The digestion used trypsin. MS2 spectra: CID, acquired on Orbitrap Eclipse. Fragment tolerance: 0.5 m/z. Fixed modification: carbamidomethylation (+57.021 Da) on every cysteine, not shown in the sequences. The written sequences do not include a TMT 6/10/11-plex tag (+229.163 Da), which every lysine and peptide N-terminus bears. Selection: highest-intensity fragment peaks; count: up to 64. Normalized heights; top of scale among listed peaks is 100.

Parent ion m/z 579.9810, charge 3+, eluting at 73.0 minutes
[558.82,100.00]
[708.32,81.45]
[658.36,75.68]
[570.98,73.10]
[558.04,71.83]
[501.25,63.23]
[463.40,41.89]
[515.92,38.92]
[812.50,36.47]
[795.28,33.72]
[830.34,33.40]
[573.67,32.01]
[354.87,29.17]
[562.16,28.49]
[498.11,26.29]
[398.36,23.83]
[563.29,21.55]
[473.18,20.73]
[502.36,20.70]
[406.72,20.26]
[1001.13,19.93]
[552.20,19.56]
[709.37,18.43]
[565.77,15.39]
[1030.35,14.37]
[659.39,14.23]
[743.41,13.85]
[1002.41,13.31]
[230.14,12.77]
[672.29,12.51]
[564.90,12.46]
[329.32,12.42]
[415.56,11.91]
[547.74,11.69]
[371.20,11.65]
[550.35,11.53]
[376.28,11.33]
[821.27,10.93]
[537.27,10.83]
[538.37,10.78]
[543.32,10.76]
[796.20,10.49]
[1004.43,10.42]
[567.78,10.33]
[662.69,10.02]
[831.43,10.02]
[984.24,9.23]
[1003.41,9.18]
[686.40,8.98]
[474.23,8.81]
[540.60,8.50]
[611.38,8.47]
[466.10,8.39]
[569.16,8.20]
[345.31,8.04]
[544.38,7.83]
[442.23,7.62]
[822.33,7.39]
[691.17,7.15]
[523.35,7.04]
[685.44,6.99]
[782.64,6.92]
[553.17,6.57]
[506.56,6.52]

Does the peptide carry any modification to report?
No modification to report.

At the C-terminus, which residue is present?
Arginine (R)

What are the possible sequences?
ALEEASLSPLGEHR
P(correct): 0.99

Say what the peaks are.
y4 498.11, y6 708.32, y7 795.28, y7^2 398.36, y12^2 662.69, y12^3 442.23, b3 543.32, b4 672.29, b5 743.41, b6 830.34, b8 1030.35, b8^2 515.92, b13^2 782.64, y6-17 691.17, b7-18^2 463.40, b8-18^2 506.56, y6 M+1 709.37, y7 M+1 796.20, b6 M+1 831.43

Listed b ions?
b3, b4, b5, b6, b8 and b13.